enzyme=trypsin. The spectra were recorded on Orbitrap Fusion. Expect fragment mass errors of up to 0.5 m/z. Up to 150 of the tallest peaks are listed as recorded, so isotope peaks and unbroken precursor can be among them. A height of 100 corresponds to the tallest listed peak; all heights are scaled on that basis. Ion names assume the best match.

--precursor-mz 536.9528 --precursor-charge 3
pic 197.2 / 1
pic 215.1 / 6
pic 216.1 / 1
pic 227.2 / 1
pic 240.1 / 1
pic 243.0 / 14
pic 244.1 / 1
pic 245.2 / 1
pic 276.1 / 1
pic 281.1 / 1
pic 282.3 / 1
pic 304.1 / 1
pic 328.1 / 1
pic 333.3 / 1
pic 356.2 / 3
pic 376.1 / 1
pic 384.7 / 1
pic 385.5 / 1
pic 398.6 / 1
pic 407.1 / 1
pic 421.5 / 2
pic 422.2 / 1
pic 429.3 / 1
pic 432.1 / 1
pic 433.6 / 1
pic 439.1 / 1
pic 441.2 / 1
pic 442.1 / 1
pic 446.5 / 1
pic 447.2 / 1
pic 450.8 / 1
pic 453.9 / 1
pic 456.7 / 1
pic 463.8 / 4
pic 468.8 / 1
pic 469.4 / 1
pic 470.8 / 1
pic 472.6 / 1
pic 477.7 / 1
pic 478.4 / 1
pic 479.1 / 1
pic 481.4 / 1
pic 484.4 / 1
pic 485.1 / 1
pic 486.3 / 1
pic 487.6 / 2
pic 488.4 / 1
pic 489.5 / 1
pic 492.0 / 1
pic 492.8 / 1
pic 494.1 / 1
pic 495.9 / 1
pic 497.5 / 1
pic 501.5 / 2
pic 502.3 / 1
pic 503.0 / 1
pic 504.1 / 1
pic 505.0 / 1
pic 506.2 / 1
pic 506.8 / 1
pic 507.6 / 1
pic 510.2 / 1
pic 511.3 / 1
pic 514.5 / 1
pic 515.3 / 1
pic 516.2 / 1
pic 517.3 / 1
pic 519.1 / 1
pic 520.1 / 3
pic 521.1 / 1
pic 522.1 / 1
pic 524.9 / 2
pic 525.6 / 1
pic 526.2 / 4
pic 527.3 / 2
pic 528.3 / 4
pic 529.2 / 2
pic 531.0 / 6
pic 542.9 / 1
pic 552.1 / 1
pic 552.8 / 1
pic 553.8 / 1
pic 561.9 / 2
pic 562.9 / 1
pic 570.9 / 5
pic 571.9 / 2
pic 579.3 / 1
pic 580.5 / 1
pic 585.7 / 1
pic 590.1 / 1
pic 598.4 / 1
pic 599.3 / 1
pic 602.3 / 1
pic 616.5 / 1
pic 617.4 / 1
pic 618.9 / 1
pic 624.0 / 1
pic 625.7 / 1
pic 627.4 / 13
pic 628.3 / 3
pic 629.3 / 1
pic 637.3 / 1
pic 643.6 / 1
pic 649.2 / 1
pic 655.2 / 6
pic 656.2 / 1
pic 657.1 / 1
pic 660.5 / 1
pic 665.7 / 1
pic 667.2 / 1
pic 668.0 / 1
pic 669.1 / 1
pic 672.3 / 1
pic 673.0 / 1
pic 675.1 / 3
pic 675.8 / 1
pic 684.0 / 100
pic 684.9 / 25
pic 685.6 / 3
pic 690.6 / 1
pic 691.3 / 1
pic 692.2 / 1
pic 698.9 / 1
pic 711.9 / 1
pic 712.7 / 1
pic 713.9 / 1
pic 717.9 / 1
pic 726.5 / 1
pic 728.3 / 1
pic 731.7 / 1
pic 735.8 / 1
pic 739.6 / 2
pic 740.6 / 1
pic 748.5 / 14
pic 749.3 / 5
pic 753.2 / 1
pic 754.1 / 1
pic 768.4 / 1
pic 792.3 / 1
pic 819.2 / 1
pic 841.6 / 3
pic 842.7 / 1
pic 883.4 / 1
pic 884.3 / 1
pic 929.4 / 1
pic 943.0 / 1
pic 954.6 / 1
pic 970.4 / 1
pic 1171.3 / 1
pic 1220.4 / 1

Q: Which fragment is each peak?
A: 215.1 a2, 243.0 b2, 356.2 b3, 421.5 b7^2, 526.2 y4, 527.3 y4 13C, 531.0 prec-H2O^3, 561.9 y9-H2O^2, 570.9 y9^2, 627.4 y10^2, 655.2 y5, 656.2 y5 13C, 684.0 y11^2, 748.5 y12^2, 841.6 b7, 842.7 b7 13C

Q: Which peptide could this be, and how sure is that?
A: {"IELLEKDIESYEK": "99%"}

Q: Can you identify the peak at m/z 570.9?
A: The signal at m/z 570.9 is annotated y9^2: the last 9 residues (EKDIESYEK), charge 2+.